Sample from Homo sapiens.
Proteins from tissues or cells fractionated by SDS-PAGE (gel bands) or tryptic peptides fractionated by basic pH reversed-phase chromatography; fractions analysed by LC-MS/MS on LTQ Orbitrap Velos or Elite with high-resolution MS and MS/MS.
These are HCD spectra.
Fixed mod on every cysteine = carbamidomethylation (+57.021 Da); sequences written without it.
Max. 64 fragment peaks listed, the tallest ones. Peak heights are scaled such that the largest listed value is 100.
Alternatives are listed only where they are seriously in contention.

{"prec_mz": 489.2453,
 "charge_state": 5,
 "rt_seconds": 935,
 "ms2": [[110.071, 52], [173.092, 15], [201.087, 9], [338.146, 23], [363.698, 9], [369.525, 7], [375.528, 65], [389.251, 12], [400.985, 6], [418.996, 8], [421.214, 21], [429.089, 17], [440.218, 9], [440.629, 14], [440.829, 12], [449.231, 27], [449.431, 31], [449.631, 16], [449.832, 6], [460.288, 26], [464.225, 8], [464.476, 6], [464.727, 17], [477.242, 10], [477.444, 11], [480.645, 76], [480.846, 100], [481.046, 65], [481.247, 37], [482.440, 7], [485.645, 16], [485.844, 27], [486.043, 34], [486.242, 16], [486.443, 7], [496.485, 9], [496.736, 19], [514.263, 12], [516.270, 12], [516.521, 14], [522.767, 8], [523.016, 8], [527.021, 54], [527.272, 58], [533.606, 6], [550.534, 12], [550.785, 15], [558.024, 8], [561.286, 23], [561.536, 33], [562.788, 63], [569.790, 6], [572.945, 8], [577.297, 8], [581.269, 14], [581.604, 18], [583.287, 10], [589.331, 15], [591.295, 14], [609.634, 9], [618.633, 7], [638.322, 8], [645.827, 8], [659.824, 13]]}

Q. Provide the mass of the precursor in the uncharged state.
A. 2441.190 Da [(m/z − 1.00728) × 5].

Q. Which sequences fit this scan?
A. {"(carb)-AEHPKTHVTHHPVSDHEATLR": "95%"}

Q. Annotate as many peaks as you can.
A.
- 110.071: imm H
- 338.146: internal-HEA
- 363.698: y6 2+
- 375.528: y10 3+
- 389.251: y3
- 421.214: y7 2+
- 440.218: b11 3+
- 440.629: y19 5+
- 440.829: y19 5+ isotope
- 460.288: y4
- 464.727: y8 2+
- 485.645: p-H2O 5+
- 485.844: p-NH3 5+
- 486.043: p-NH3 5+ isotope
- 486.242: p-NH3 5+ 2nd isotope
- 486.443: p-NH3 5+ 3rd isotope
- 514.263: y9 2+
- 522.767: b9 2+
- 533.606: y14 3+
- 562.788: y10 2+
- 572.945: b15 3+
- 589.331: y5
- 591.295: b10 2+
- 618.633: b16 3+
- 659.824: b11 2+